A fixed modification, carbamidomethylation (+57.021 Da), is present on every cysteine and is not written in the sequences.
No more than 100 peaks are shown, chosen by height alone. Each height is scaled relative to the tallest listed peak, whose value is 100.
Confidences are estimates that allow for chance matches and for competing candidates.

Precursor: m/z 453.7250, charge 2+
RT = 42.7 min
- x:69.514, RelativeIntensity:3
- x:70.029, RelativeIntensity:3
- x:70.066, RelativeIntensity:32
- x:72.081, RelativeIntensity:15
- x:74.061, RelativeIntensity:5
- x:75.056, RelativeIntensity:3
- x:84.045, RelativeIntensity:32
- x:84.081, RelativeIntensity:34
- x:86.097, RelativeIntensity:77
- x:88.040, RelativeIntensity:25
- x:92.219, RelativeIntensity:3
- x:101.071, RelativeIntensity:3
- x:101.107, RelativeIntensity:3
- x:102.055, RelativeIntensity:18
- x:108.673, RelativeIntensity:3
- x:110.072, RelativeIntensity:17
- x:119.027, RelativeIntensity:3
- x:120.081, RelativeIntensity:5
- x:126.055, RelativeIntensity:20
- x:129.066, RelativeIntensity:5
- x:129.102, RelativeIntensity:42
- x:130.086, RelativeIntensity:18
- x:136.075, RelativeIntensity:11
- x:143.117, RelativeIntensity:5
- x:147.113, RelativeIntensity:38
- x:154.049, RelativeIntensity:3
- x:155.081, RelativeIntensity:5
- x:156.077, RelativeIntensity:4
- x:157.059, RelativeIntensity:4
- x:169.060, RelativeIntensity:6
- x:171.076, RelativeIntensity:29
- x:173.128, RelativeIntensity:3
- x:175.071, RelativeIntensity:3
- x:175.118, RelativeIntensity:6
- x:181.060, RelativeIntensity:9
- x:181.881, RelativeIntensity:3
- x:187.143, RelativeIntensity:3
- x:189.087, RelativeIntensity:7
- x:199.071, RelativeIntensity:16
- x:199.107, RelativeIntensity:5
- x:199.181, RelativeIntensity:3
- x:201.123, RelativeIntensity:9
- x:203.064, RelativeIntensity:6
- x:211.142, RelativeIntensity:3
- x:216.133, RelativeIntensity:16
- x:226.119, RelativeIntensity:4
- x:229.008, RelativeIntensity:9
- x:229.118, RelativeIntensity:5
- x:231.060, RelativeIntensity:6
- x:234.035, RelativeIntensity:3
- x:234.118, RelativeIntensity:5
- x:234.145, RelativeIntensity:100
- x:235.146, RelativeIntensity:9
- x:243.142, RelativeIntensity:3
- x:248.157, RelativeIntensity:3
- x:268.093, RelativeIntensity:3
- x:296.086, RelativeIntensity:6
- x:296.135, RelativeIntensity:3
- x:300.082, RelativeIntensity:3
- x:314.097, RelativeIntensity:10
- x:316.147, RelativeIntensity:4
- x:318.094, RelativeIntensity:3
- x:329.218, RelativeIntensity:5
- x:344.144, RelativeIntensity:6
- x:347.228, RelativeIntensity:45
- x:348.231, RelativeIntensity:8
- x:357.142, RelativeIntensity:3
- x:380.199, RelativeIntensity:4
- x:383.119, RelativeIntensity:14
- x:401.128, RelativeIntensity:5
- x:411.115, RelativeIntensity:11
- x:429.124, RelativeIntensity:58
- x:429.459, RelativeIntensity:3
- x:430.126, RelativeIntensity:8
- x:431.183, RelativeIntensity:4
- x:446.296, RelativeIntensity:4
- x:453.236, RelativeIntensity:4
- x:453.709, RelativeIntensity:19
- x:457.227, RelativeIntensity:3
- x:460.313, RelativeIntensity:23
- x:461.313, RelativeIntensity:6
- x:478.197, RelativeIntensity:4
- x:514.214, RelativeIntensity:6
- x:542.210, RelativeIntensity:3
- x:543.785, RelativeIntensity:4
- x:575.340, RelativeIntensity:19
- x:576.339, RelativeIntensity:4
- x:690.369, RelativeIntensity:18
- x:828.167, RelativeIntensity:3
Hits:
* ESDDLLSK - 0.99
Matched intensity: 67%
Protein's organism: Bacillus atrophaeus
Order not fixed by the main ion series: E1-S2
Fragment matches: y2 (234.145); immonium L/I (86.097); b4-H2O (429.124); y3 (347.228); y1-H2O (129.102); y1 (147.113); immonium K-NH3 (84.081); immonium E-H2O (84.045); immonium D (88.040); y4 (460.313); y5 (575.340); y6 (690.369); y1-NH3 (130.086); a1 (102.055); b2-H2O (199.071); y2-H2O (216.133); b3-H2O (314.097); y2 M+1 (235.146); internal LS (201.123); b4-H2O M+1 (430.126); y3 M+1 (348.231); a2 (189.087); internal SD (203.064); internal DD (231.060); internal DDL (344.144); y4 M+1 (461.313); internal DL (229.118); y3-H2O (329.218); y7-H2O++ (380.199); y5 M+1 (576.339); internal SDD (318.094); b5-H2O (542.210); internal SD-CO (175.071); internal SDD-H2O (300.082); internal DDLL (457.227); immonium K (101.107); internal LS-CO (173.128)

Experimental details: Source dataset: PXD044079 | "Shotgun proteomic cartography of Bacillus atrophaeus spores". The sample is from Bacillus atrophaeus ATCC 9372. Conditions of this sample: strain: ATCC 9372; material: spores; extract: SDS-PAGE single band, trypsin digest. Peptides were produced with trypsin as the protease. MS instrument: Q Exactive HF.